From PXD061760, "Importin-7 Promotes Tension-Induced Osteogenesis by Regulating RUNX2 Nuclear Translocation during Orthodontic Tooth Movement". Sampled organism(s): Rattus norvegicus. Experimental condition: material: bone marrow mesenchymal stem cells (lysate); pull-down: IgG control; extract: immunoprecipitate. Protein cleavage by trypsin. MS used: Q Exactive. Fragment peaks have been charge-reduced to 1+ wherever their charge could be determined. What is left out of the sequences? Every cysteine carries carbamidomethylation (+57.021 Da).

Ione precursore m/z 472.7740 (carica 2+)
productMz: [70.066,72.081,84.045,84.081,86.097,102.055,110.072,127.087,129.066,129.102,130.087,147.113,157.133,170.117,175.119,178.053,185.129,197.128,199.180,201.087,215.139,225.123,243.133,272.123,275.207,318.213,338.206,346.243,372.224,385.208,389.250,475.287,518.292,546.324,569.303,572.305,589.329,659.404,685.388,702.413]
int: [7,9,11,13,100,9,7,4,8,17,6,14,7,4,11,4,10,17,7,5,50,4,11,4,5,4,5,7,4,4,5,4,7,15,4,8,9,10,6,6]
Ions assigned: 175.119 y1 +R, 389.250 y3 +TI, 518.292 y4 +E, 589.329 y5 +A, 702.413 y6 +L, 243.133 b2 +EI, 372.224 y3-NH3, 572.305 y5-NH3, 685.388 y6-NH3, 225.123 b2-H2O, 338.206 b3-H2O, 102.055 a1, 215.139 a2, 157.133 int(LA-CO), 185.129 int(LA), 201.087 int(AE), 84.045 Imm-E-H2O, 86.097 Imm-L/I
First choice: EILAETIR
Match confidence: 0.99
Bond coverage: 5 of 7
Species: Rattus norvegicus
Measured neutral mass: 943.533 Da
Residues whose order the peaks leave open: E1-I2, T6-I7